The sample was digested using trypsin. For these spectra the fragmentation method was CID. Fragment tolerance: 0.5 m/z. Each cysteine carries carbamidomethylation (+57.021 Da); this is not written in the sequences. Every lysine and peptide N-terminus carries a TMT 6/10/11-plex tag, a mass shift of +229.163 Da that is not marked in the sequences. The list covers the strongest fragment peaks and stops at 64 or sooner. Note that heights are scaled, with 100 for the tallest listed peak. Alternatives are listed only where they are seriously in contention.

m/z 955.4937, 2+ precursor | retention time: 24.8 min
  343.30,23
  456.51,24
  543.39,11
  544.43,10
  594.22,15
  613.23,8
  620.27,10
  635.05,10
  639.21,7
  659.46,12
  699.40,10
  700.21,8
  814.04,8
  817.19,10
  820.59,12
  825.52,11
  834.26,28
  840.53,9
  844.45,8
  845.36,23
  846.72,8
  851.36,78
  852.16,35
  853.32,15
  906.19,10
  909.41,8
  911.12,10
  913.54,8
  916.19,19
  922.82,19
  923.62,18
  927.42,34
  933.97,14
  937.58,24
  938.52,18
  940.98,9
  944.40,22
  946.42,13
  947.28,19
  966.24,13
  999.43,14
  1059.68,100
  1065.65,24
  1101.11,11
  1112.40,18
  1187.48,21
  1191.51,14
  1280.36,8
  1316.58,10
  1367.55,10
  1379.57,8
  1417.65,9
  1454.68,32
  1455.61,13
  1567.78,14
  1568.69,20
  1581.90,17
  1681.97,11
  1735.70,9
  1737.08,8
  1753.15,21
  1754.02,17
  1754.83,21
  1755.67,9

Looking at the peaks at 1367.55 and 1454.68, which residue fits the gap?
That is a gap of 87.13, so it matches serine (S) (residue mass 87.03).

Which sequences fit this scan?
LISSSQVDQETGFNR [99%]

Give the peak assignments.
* 1059.68 = b8
* 851.36 = y7
* 927.42 = b7-NH3
* 1454.68 = y13
* 456.51 = b2
* 1065.65 = y9
* 845.36 = b6
* 343.30 = b1
* 944.40 = b7
* 1187.48 = b9
* 594.22 = y5
* 1567.78 = y14
* 946.42 = parent-H2O^2+
* 966.24 = y8
* 1455.61 = y13 isotope
* 543.39 = b3
* 1367.55 = y12
* 699.40 = b5-H2O
* 1316.58 = b10
* 1735.70 = b14
* 1417.65 = b11
* 613.23 = b4-NH3
* 1280.36 = y11

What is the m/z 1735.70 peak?
The ion at m/z 1735.70 is b14, corresponding to the first 14 residues (LISSSQVDQETGFN), charge 1+.